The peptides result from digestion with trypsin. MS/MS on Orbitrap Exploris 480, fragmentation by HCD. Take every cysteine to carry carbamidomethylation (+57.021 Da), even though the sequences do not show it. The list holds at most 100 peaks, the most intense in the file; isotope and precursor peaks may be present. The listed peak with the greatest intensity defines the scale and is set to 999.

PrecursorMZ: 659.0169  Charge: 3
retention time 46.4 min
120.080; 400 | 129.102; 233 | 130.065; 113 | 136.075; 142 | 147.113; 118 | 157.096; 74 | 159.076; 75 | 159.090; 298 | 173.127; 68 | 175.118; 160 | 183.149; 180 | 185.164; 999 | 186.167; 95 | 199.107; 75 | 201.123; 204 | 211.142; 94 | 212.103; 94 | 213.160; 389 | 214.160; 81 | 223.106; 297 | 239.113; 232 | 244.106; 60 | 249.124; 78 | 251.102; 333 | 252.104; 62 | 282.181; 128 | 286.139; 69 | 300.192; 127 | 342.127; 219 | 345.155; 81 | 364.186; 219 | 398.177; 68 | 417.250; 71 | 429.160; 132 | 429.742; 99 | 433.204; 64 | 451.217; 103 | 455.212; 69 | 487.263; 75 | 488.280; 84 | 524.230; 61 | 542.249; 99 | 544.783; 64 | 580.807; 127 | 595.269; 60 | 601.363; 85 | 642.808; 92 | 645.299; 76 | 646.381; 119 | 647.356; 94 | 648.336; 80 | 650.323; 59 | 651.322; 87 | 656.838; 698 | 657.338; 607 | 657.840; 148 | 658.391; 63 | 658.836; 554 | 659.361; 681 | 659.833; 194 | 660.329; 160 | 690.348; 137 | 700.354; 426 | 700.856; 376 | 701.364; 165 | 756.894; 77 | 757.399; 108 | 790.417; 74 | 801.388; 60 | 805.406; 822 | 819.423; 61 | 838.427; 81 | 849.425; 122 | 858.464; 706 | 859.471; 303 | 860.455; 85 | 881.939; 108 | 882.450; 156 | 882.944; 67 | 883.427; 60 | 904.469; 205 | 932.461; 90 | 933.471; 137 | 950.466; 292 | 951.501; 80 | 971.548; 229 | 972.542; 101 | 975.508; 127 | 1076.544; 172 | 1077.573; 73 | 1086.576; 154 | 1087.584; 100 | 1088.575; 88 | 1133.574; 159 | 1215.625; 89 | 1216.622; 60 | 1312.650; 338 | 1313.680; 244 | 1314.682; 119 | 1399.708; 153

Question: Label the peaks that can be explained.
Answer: 175.118 y1, 646.381 y5, 858.464 y7, 429.742 y7^2+, 971.548 y8, 1086.576 y9, 1215.625 y10, 1312.650 y11, 656.838 y11^2+, 1399.708 y12, 700.354 y12^2+, 756.894 y13^2+, 838.427 y14^2+, 881.939 y15^2+, 213.160 b2, 300.192 b3, 648.336 y11-NH3^2+, 282.181 b3-H2O, 185.164 a2, 342.127 internal PED, 364.186 internal ISY, 429.160 internal SPED, 451.217 internal SYLS, 455.212 internal PEDL, 136.075 imm. Y, 186.167 a2 13C, 657.338 y11^2+ 13C, 657.840 y11^2+ 13C2, 700.856 y12^2+ 13C, 701.364 y12^2+ 13C2, 757.399 y13^2+ 13C, 859.471 y7 13C, 1087.584 y9 13C, 1216.622 y10 13C

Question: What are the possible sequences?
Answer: VISYLSPEDLPDTIKER 99%